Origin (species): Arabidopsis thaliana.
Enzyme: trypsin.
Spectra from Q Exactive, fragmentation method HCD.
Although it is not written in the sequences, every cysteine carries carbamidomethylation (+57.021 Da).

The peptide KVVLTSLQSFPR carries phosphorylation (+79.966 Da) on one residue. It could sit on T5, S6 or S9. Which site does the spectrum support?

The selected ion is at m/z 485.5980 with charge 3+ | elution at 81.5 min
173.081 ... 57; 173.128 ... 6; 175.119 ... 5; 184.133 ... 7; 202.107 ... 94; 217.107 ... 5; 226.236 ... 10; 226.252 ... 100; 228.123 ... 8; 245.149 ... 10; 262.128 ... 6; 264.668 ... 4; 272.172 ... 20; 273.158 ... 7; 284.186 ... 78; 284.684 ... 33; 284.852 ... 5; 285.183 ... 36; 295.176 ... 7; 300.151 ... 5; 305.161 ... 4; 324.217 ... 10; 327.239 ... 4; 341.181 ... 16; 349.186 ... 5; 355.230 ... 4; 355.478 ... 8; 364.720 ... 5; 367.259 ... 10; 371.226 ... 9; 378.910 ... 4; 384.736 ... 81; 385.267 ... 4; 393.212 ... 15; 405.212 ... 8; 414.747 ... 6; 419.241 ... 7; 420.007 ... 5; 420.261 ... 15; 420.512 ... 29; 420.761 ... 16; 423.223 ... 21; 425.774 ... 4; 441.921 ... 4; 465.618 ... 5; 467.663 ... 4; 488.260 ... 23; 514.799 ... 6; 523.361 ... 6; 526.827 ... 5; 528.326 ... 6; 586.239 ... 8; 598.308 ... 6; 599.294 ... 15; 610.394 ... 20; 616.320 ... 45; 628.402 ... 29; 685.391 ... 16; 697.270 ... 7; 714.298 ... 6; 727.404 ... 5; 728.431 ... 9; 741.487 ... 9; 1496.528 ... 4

For y4 at 586.239, b6 at 628.402 and b7 at 741.487, S9 gives a match and placement on S6 gives none. y4 at 586.239, b6 at 628.402 and b7 at 741.487: consistent with S9, not with T5. The modification is placed on S9, which gives KVVLTSLQS[Phospho]FPR.

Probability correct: 99%
Assigned peaks: 175.119 [y1], 272.172 [y2], 327.239 [b3], 419.241 [y3], 488.260 [y4-98], 523.361 [b5-18], 586.239 [y4], 610.394 [b6-18], 616.320 [y5-98], 628.402 [b6], 697.270 [y5-17], 714.298 [y5], 741.487 [b7]